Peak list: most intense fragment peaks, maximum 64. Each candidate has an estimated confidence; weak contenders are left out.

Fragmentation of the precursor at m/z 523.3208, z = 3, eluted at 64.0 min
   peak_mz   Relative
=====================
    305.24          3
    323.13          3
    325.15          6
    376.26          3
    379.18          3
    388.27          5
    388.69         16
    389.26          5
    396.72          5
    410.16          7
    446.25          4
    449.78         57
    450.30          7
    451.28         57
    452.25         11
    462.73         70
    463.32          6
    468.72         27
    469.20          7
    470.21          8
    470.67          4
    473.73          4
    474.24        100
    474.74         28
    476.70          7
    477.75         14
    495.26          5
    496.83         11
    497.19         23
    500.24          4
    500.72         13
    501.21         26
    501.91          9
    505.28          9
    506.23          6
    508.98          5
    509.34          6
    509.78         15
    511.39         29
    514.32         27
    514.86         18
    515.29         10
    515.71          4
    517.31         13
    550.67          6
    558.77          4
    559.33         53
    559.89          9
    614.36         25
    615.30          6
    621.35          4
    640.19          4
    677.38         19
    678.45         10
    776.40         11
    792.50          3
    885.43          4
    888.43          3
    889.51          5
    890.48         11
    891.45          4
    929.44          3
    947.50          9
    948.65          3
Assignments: y1 +K[+304.2071] = 451.28; y3 +VA = 621.35; y5 +NG = 792.50; y5^2 = 396.72; b3 +[+304.2071]-C[+57.0215]IV = 677.38; b4 +V = 776.40; b4^2 = 388.69; b5 +N = 890.48; b6 +G = 947.50; b6^2 = 474.24; b8^2 +VA = 559.33; y2-NH3 = 505.28; b7-H2O^2 = 514.86; parent-H2O^3 = 517.31; y1+i = 452.25; b6+i = 948.65
Call: [+304.2071]-C[+57.0215]IVVNGVAK[+304.2071], probability 98%
Mods: a TMTpro tag on the N-terminus, carbamidomethylation on C1 and a TMTpro tag on K9; Monoisotopic mass: 1566.9413 Da; Mass error: -0.5 ppm; Share of listed intensity explained: 38%; Bonds covered: 5 of 8; Precursor neutral mass: 1566.941 Da; Order not fixed by the main ion series: C1-V3, V7-A8

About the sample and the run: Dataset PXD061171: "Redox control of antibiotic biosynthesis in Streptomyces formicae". Species sampled: Streptomyces formicae. Experimental condition: material: whole-cell biomass; medium: SFM agar; time: 5 days growth. Proteins were digested with trypsin. Mass spectrometer: Orbitrap Eclipse. Fragmentation method: CID. Low-resolution MS/MS; allow 0.5 m/z on fragment masses.